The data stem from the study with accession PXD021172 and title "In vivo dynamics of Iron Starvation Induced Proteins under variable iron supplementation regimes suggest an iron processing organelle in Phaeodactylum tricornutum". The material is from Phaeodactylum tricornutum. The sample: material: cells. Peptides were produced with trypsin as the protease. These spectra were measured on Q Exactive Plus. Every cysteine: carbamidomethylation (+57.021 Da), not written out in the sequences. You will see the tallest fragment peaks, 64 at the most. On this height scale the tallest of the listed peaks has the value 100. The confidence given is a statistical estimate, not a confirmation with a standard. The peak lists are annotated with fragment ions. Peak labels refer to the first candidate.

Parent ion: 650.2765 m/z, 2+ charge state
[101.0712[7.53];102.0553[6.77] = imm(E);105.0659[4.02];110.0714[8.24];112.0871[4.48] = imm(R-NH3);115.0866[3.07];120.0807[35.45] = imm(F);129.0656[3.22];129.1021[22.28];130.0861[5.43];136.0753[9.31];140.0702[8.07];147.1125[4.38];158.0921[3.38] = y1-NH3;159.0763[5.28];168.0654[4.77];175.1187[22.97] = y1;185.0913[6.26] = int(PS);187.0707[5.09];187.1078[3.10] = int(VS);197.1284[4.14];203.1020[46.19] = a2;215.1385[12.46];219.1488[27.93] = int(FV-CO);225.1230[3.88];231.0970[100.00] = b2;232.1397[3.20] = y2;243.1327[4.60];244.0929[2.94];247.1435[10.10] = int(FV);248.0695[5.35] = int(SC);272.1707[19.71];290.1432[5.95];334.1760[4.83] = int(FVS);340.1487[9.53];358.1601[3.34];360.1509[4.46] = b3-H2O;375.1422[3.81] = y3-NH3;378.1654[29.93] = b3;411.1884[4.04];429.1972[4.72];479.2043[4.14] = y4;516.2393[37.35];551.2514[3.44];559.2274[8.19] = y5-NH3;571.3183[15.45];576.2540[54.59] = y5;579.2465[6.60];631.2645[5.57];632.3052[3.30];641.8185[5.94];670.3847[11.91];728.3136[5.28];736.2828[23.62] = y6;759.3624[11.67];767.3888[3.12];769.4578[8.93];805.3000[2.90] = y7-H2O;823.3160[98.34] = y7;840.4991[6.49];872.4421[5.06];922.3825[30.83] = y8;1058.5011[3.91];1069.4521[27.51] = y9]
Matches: {"TEFVSCPSCGR": "very strong, 99%"}
Modified residues: only the fixed ones; Theoretical neutral mass: 1298.5384 Da; Cleavages seen: 8 of 10; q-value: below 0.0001
Likely interfering peptide: ELDAIKDPEDR, charge 2, m/z 650.82; its peaks: b2 243.1327, y2 290.1432, b3 358.1601, b4 429.1972, y4 516.2393, y5 631.2645, y6 759.3624, y7 872.4421, y9 1058.5011